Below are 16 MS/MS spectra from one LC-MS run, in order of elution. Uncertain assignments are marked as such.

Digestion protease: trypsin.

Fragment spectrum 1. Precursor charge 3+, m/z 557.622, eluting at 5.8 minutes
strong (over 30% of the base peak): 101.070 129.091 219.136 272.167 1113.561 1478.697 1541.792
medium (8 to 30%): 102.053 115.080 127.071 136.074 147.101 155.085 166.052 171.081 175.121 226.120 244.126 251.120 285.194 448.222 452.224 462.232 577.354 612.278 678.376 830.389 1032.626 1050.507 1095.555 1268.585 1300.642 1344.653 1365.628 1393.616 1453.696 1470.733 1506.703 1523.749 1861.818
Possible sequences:
1. GAAGIHIEDQTSTNKK selected as M+1 (weak, 60%)
What each peak is:
101.070  a2
452.224  y8-H2O^2+
678.376  y6
1050.507  y9
1300.642  y11
1470.733  y13
1506.703  b15-NH3
1523.749  b15
1541.792  y14

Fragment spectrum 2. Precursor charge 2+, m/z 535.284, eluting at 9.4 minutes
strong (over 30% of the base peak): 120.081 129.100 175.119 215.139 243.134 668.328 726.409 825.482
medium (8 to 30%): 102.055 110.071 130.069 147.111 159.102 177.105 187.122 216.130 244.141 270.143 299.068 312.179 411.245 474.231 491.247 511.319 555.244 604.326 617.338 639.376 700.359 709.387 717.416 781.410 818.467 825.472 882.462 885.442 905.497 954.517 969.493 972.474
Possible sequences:
1. VSTLLSSSM[+15.9949]K selected as M+1 (strong, 90%)
What each peak is:
147.111  y1
270.143  b3-H2O
491.247  y5-CH4SO
555.244  y5
604.326  y6-CH4SO
668.328  y6
717.416  y7-CH4SO
781.410  y7
818.467  y8-CH4SO
882.462  y8
905.497  y9-CH4SO
969.493  y9

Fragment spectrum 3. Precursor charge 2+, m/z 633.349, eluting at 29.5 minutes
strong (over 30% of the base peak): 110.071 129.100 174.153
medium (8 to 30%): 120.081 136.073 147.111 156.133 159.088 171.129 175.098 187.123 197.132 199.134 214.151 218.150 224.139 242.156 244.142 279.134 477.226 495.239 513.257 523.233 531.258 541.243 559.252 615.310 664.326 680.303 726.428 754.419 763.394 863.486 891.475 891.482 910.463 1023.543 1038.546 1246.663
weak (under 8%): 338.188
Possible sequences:
1. QLIFVTNNSTK selected as M+1 (moderate, 80%)
2. QLLFVTNNSTK selected as M+1 (very weak, 15%)
These differ only by I and L, which have the same mass.
What each peak is (first sequence):
120.081  immonium F
147.111  y1
224.139  b2-H2O
664.326  y6
763.394  y7
910.463  y8
1023.543  y9

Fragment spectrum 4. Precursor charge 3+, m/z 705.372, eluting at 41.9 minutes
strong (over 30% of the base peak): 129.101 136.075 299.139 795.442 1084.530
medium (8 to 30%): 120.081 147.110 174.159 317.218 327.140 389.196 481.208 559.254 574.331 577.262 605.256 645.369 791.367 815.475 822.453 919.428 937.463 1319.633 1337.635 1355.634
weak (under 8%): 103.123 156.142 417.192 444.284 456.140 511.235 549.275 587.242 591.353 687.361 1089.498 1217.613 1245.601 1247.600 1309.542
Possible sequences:
1. GAP[+15.9949]GPQGPP[+15.9949]GAP[+15.9949]GPLGIAGLTGAR (very weak, 35%)
What each peak is:
299.139  b4
574.331  y6
645.369  y7
791.367  b9
815.475  y9
919.428  b11
1089.498  b13

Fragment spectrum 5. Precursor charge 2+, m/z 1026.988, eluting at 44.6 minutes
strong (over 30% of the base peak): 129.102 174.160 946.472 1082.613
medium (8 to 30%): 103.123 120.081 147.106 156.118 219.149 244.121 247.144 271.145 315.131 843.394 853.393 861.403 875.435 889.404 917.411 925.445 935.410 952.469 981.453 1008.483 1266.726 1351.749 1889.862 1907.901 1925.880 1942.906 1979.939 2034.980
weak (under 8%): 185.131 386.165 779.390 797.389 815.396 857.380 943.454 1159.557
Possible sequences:
1. VFVESSNESFFTTVDSQK selected as M+2 (weak, 60%)
What each peak is:
120.081  immonium F
129.102  y1-H2O
219.149  a2
247.144  b2
853.393  y15^2+
925.445  y8
1159.557  y10

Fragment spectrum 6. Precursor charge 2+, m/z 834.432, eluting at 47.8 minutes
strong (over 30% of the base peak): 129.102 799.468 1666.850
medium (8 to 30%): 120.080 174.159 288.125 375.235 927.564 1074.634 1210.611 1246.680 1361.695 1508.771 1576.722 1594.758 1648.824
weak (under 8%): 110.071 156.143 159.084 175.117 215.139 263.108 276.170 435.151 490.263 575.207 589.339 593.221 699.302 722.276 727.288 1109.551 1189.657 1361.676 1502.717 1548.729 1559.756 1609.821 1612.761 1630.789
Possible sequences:
1. GTFDGDFKPLVDSIR selected as M+1 (very strong, 99%)
What each peak is:
120.080  immonium F
175.117  y1
276.170  internal FK
375.235  y3
435.151  internal FDGD
490.263  y4
575.207  b6-H2O
593.221  b6
722.276  b7-H2O
799.468  y7
927.564  y8
1074.634  y9
1189.657  y10
1246.680  y11
1361.695  y12
1508.771  y13
1609.821  y14
1666.850  prec

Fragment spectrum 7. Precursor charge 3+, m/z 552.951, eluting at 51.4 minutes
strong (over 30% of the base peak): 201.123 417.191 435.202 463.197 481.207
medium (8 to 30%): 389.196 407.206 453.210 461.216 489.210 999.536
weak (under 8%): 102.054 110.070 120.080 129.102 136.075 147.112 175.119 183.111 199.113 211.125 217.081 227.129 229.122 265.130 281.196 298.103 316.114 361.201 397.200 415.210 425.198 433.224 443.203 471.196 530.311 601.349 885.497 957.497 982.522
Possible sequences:
1. DIEDAINGNIAHFVK selected as M+1 (strong, 90%)
What each peak is:
102.054  immonium E
110.070  immonium H
120.080  immonium F
129.102  y1-H2O
147.112  y1
201.123  a2
229.122  b2
298.103  internal EDA-H2O
316.114  internal EDA
530.311  y4
601.349  y5
885.497  y8
982.522  y9-NH3
999.536  y9

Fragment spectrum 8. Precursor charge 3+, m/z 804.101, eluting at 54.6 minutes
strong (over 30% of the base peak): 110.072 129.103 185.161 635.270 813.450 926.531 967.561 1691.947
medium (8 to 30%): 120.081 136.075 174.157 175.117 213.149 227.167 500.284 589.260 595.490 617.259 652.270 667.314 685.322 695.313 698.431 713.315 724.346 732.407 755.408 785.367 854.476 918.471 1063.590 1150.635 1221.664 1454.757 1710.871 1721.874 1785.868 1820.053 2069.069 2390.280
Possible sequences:
1. GSDESLKPLLFASHLDVVPVER selected as M+2 (strong, 90%)
What each peak is:
110.072  immonium H
120.081  immonium F
175.117  y1
500.284  y4
698.431  y6
732.407  y13-H2O^2+
813.450  y7
926.531  y8
1063.590  y9
1150.635  y10
1221.664  y11
1691.947  y15
1710.871  b16
1820.053  y16

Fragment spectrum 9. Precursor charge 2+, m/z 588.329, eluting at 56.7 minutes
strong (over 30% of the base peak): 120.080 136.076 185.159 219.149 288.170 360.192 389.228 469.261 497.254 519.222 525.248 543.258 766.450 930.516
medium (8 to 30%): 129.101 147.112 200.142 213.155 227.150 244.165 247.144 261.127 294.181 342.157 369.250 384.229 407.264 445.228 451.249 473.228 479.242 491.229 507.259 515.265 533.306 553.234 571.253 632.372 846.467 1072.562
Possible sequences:
1. FVYPYVIFK (weak, 45%)
2. FVYPYVLFK (weak, 45%)
These differ only by I and L, which have the same mass.
What each peak is (first sequence):
120.080  immonium F
129.101  y1-H2O
136.076  immonium Y
147.112  y1
219.149  a2
247.144  b2
294.181  y2
360.192  internal VYP
407.264  y3
507.259  b4
766.450  y6

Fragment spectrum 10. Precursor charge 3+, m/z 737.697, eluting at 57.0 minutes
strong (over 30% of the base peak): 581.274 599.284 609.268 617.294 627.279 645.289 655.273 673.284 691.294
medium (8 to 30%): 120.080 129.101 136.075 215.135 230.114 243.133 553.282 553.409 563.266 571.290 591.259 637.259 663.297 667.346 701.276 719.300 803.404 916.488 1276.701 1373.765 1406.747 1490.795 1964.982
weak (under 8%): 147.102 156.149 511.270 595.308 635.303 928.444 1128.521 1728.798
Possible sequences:
1. FREDALALYTSEAFSTNFK selected as M+1 (weak, 45%)
What each peak is:
120.080  immonium F
129.101  y1-H2O
136.075  immonium Y
803.404  b7
916.488  b8

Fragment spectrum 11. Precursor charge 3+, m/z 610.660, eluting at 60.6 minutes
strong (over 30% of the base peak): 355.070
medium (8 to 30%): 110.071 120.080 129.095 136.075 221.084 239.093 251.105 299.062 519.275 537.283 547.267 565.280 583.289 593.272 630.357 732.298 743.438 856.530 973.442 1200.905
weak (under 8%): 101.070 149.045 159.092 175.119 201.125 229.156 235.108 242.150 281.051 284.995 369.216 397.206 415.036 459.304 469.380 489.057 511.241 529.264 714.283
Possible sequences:
1. THYNESLQLINDLLR selected as M+1 (strong, 90%)
What each peak is:
101.070  immonium Q
110.071  immonium H
136.075  immonium Y
175.119  y1
630.357  y5
714.283  b6-H2O
732.298  b6
743.438  y6
856.530  y7
973.442  b8

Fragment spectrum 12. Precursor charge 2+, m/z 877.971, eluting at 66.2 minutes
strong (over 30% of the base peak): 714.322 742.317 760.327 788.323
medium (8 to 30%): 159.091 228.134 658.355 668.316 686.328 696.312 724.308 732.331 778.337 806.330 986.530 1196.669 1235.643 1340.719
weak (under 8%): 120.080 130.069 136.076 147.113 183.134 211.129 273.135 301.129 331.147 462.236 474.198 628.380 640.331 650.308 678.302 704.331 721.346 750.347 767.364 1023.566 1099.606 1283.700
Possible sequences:
1. LNWGSPLSQLPVWEK selected as M+1 (very strong, 99%)
What each peak is:
147.113  y1
159.091  immonium W
228.134  b2
462.236  y3
658.355  y5
986.530  y8
1099.606  y9
1196.669  y10
1283.700  y11
1340.719  y12

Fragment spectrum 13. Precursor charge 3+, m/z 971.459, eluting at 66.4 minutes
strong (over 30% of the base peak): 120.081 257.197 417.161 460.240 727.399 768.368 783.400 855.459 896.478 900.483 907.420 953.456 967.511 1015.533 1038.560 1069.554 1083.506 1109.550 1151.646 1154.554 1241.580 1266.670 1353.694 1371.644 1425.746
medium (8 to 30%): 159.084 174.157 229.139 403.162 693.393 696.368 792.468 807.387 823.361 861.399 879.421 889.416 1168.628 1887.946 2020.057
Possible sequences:
1. EYQVSDDGVNFDNFLVVDGAPVAPESK selected as M+1 (weak, 55%)
What each peak is:
120.081  immonium F
403.162  b3-H2O
417.161  internal VSDD
460.240  y4
727.399  y7
855.459  y9
953.456  y10-NH3
1069.554  y11
1168.628  y12

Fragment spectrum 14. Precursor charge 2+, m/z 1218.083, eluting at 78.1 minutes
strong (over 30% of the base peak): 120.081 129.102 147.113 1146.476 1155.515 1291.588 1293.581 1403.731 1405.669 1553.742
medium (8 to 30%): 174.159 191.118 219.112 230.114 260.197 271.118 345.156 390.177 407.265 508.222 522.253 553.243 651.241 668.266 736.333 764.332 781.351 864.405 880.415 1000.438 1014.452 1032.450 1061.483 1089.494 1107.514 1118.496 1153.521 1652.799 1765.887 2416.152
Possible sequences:
1. FAGNYDLVFLHCEVSLCDFIK selected as M+2 (very strong, 99%)
What each peak is:
120.081  immonium F
129.102  y1-H2O
147.113  y1
191.118  a2
219.112  b2
260.197  y2
390.177  b4
407.265  y3
553.243  b5
651.241  b6-NH3
668.266  b6
764.332  b7-NH3
781.351  b7
880.415  b8
1293.581  y11
1553.742  y13
1652.799  y14
1765.887  y15

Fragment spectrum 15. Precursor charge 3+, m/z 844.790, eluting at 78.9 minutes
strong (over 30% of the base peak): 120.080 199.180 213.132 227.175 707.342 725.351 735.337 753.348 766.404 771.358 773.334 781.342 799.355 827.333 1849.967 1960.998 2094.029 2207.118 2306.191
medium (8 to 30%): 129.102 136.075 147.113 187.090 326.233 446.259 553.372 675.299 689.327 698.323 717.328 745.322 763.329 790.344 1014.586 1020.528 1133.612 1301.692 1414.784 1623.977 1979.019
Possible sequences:
1. ILVLDEPSNHLDTAGLDALVDALK (strong, 90%)
What each peak is:
129.102  y1-H2O
147.113  y1
199.180  a2
227.175  b2
446.259  y4
1014.586  y10
1301.692  y13
1414.784  y14
1849.967  y18
1960.998  y19-H2O
1979.019  y19
2094.029  y20
2207.118  y21
2306.191  y22

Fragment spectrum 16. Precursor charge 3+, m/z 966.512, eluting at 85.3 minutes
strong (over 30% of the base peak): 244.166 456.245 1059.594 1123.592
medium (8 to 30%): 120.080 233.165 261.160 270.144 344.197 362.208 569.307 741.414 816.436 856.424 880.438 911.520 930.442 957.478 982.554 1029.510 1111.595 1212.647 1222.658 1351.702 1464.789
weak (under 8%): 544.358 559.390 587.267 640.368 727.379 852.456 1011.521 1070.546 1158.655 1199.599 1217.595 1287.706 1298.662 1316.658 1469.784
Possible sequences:
1. TSGGLVLEEGRLRLTPSASSQSSIWHK selected as M+1 (weak, 50%)
What each peak is:
741.414  b14^2+
1070.546  y19^2+
1199.599  y11-H2O
1212.647  b12
1217.595  y11
1298.662  b25-NH3^2+
1464.789  b14-NH3